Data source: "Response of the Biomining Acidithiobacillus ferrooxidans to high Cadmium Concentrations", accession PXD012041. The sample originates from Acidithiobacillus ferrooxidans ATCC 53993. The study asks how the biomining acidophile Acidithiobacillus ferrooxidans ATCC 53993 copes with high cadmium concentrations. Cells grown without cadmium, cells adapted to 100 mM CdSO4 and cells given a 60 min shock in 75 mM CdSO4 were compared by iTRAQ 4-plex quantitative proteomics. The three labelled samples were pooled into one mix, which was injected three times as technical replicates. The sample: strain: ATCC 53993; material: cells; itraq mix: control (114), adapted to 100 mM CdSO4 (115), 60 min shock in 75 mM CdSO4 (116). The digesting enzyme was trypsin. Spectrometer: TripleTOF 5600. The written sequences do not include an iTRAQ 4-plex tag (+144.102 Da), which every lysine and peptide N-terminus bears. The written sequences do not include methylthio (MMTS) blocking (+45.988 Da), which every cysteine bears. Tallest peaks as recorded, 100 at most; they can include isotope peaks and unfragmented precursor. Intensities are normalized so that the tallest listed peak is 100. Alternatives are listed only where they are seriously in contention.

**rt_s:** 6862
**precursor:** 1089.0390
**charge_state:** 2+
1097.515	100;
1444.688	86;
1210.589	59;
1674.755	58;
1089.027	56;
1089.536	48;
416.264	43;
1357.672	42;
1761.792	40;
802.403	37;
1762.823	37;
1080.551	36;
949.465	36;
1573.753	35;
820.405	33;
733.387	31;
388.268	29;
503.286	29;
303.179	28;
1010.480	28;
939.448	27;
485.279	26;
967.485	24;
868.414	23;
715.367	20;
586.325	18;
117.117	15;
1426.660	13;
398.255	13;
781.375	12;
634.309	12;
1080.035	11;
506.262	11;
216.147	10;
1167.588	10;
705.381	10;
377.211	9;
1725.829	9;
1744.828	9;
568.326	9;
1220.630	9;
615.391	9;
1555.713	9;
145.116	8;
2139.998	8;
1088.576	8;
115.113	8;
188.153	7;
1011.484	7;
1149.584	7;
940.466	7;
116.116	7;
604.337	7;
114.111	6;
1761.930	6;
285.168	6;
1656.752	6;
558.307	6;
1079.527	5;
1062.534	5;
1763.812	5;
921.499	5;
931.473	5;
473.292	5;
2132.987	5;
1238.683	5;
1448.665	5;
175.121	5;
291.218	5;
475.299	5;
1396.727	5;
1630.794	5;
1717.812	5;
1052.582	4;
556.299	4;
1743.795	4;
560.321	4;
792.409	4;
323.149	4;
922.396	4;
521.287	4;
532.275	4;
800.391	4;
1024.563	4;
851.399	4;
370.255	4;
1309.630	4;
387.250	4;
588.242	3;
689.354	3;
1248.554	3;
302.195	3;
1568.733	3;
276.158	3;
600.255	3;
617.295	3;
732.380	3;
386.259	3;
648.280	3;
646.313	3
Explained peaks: y1 175.121; y3 377.211; y4 506.262; y5 634.309; y6 781.375; y7 868.414; y8 939.448; y9 1010.480; y10 1097.515; y11 1210.589; y12 1357.672; y13 1444.688; y14 1573.753; y15 1674.755; y16 1761.792; b1 216.147; b2 303.179; b3 416.264; b4 503.286; b5 604.337; b6 733.387; b7 820.405; b8 967.485; b9 1080.551; b10 1167.588; b13 1396.727; y5-NH3 617.295; y7-NH3 851.399; y10-H2O 1079.527; y13-H2O 1426.660; y14-H2O 1555.713; y15-H2O 1656.752; y16-H2O 1743.795; y16-NH3 1744.828; b2-H2O 285.168; b3-H2O 398.255; b4-H2O 485.279; b5-H2O 586.325; b6-H2O 715.367; b7-H2O 802.403; b8-H2O 949.465; b9-H2O 1062.534; b10-H2O 1149.584; b11-H2O 1220.630; a1 188.153; a3 388.268; a4 475.299; a6 705.381; precursor-H2O++ 1080.035; tag reporter 114.111; tag reporter 115.113; tag reporter 116.116; tag reporter 117.117; y9 13C 1011.484
Top hit: ASLSTESFISAASFQETTR (0.99)
Modifications: only the fixed ones
Calculated monoisotopic mass: 2176.0770 Da
Mass error: -6.2 ppm
Share of listed intensity explained: 77%
Bond coverage: 17 of 18
From protein: DNA-directed RNA polymerase subunit beta' (rpoC, A0A179B8W5)
Species: Acidithiobacillus ferrooxidans
Stretches of unproven order: none